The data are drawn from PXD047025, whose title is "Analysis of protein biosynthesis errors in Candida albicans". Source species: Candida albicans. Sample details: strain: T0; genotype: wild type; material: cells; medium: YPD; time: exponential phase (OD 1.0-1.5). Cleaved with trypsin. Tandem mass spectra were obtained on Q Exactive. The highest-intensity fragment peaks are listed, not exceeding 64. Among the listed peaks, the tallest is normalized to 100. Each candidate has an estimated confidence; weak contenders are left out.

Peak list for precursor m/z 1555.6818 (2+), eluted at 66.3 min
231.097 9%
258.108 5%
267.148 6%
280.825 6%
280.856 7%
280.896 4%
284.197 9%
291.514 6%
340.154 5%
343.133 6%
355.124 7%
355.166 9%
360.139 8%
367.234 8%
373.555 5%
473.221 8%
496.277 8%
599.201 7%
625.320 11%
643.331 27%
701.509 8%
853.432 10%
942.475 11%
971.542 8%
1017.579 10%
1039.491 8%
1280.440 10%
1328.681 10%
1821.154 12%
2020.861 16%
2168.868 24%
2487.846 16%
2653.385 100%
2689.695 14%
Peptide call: AVLTEEIDAPEQKQDEQQEEQDDFFE (prob. 60%)
Neutral mass: 3109.349 Da
Peak assignments: 284.197 -> b3, 360.139 -> int(TEE), 367.234 -> b4-18, 473.221 -> int(LTEE), 496.277 -> b5-18, 625.320 -> b6-18, 643.331 -> b6, 853.432 -> b8-18, 942.475 -> b9, 2168.868 -> y17